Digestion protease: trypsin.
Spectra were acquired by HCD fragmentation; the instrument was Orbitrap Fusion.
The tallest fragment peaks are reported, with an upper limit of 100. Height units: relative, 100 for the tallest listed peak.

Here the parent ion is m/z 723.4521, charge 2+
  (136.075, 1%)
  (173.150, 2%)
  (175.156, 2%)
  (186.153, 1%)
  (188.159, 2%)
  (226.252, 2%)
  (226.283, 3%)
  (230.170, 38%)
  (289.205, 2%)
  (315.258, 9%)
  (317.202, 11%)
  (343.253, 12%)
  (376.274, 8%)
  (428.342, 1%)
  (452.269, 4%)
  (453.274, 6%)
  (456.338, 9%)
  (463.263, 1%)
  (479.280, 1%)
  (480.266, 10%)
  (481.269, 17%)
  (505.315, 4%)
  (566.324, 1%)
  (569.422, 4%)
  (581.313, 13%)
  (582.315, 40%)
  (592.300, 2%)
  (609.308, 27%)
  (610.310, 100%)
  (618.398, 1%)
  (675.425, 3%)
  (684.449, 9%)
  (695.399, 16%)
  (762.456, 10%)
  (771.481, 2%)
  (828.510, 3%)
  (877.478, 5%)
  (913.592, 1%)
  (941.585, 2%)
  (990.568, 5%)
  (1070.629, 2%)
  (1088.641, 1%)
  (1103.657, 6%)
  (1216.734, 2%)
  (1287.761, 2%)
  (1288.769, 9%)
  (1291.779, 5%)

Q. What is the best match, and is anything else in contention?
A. (+229.16)-ILLDSGLEK(+229.16)
Confidence in the match: 99%

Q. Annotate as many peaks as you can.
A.
230.170,cleaved tag
343.253,b1
762.456,y5
456.338,b2
315.258,a1
684.449,b4
376.274,y1
1103.657,y8
877.478,y6
990.568,y7
569.422,b3
505.315,y2
828.510,b6
675.425,y4
1070.629,b8
941.585,b7
771.481,b5
428.342,a2
913.592,a7
618.398,y3

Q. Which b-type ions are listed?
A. b1, b2, b3, b4, b5, b6, b7 and b8.

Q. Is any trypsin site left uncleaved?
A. Missed cleavages: none.

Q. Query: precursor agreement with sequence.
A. Referenced to the computed m/z of 723.4526, the error is -0.7 ppm.

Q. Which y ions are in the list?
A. y1, y2, y3, y4, y5, y6, y7 and y8.